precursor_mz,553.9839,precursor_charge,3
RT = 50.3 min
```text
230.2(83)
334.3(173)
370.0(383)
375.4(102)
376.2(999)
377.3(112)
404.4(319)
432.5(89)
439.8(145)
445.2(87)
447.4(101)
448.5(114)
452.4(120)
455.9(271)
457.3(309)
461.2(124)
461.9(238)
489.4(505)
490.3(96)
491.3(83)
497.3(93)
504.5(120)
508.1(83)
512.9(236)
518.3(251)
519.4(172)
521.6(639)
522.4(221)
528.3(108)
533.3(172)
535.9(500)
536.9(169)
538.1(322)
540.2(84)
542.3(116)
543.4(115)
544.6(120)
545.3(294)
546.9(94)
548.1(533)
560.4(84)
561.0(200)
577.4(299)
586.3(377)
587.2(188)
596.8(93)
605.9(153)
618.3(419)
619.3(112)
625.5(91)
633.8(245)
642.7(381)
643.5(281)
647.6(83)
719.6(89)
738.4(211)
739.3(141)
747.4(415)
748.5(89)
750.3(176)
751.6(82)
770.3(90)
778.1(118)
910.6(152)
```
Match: YK(tmt)TQYEELK(tmt) [99%]
Mods: a TMT 6/10/11-plex tag on K2 and a TMT 6/10/11-plex tag on K9; Molecular formula: C71[13C]8H124N14[15N]2O22; Precursor mass error: +0.8 ppm; Intensity explained: 40%; Backbone bonds with an ion: 5 of 8; Protein: Nucleoprotein TPR (TPR, P12270); Order taken from the database: Y1-Q4
Assignments: y1 376.2, y1 iso1 377.3, y5^2 455.9, b5^2 457.3, y2 489.4, y2 iso1 490.3, b6^2 521.6, parent-H2O^3 548.1, b7^2 586.3, y3 618.3, y3 iso1 619.3, b8^2 642.7, y4 747.4, y4 iso1 748.5, b4 750.3

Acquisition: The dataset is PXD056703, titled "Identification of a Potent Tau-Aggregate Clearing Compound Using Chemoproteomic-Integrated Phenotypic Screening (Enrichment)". Sampled organism(s): Homo sapiens. Sample conditions: strain: SH-SY5Y; material: cell lysate; extract: streptavidin enrichment of probe-labelled proteins. The digestion used trypsin. Mass spectrometer Orbitrap Fusion Lumos, fragmentation CID. Fragment m/z values are accurate only to about 0.5.